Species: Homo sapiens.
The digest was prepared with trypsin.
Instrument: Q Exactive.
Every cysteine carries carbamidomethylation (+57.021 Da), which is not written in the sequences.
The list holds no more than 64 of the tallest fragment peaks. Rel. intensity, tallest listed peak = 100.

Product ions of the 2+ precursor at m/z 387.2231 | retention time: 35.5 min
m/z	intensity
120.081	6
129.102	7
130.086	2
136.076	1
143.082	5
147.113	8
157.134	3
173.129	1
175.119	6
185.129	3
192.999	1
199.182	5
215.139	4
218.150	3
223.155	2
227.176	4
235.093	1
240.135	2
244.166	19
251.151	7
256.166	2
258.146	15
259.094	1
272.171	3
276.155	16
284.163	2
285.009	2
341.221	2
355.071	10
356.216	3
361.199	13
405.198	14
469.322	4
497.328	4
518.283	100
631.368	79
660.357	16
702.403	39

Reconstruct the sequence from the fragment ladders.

For precursor m/z 387.2231 and charge 2+: neutral mass 772.432 Da.

y ladder from the C-terminus, baseline water + proton = 19.018:
y1 147.113: +128.095 = K
y2 276.155: +129.042 = E
y3 405.198: +129.043 = E
y4 518.283: +113.085 = L/I
y5 631.368: +113.085 = L/I
y6 702.403: +71.035 = A
Remainder from the last y ion to MH+: 71.04 = A

Stepping through the b ions from the N-terminus, beginning from a proton (1.007):
b2 143.082: +142.075 = possibly A + A
b3 256.166: +113.084 = L/I

Matched peptide: AAILEEK. Calculated mass: 772.433 Da. Caveat: nothing in these steps tells L from I.

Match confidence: 99%
Peak identities: y_1-H2O = 129.102, y_1-NH3 = 130.086, b_2 = 143.082, y_1 = 147.113, AI-CO internal = 157.134, AI internal = 185.129, IL-CO internal = 199.182, IL internal = 227.176, b_3 = 256.166, y_2-H2O = 258.146, EE internal = 259.094, y_2 = 276.155, ILE internal = 356.216, y_3 = 405.198, y_4 = 518.283, y_5 = 631.368, y_6 = 702.403